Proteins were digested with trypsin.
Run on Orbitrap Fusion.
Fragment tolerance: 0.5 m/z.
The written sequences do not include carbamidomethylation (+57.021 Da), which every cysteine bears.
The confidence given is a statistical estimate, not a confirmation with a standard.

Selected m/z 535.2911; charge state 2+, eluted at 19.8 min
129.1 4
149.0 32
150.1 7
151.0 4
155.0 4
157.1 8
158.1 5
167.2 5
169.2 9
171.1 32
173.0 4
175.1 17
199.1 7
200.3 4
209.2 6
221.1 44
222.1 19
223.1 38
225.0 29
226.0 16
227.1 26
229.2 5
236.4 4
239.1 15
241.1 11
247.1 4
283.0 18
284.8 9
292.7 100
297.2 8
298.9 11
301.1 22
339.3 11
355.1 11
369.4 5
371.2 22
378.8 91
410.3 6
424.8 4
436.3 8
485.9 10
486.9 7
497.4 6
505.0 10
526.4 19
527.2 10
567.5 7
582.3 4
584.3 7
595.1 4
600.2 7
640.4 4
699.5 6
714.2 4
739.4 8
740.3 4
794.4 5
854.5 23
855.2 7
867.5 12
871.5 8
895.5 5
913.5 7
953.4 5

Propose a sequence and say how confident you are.
VVDGDGRPVR (99%)

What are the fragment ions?
175.1 is y(1)+ +R; 584.3 is y(5)+; 292.7 is y(5)++; 378.8 is y(7)++ +GD; 871.5 is y(8)+ +D; 436.3 is y(8)++; 485.9 is y(9)++ +V; 199.1 is b(2)+ +VV; 895.5 is b(9)+; 157.1 is y(1)-H2O+; 739.4 is y(7)-NH3+; 854.5 is y(8)-NH3+; 953.4 is y(9)-NH3+; 297.2 is b(3)-NH3+; 171.1 is a(2)+; 867.5 is a(9)+; 371.2 is y(3)+ or b(4)+; 526.4 is precursor-H2O++; 740.3 is y(7)-NH3+ isotope

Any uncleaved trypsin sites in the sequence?
There are none.